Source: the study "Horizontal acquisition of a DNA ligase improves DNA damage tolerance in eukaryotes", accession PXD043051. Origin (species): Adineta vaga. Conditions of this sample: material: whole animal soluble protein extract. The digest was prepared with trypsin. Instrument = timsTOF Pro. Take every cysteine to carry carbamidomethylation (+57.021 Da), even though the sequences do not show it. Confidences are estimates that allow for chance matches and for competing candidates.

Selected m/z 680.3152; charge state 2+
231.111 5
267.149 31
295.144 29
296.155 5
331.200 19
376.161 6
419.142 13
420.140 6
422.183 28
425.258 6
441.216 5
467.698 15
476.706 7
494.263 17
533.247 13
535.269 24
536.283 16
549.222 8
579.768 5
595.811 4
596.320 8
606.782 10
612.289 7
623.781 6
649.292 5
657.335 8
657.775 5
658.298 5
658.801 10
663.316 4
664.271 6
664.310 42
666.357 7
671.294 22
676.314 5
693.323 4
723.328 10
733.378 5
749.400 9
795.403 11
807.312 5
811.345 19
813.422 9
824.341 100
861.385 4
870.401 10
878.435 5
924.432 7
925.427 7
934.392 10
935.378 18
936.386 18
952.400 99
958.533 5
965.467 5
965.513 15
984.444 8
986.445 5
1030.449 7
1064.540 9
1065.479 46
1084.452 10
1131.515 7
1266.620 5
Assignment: FFIQCELCSR (confidence 80%) / FFIQCEICSR (confidence 15%)
Leucine and isoleucine cannot be told apart here.
What each peak is (first sequence):
- 422.183: y3+
- 535.269: y4+
- 664.310: y5+
- 824.341: y6+
- 952.400: y7+
- 476.706: y7++
- 1065.479: y8+
- 533.247: y8++
- 606.782: y9++
- 295.144: b2+
- 536.283: b4+
- 807.312: y6-NH3+
- 934.392: y7-H2O+
- 935.378: y7-NH3+
- 467.698: y7-H2O++
- 267.149: a2+
- 936.386: y7-NH3+ 13C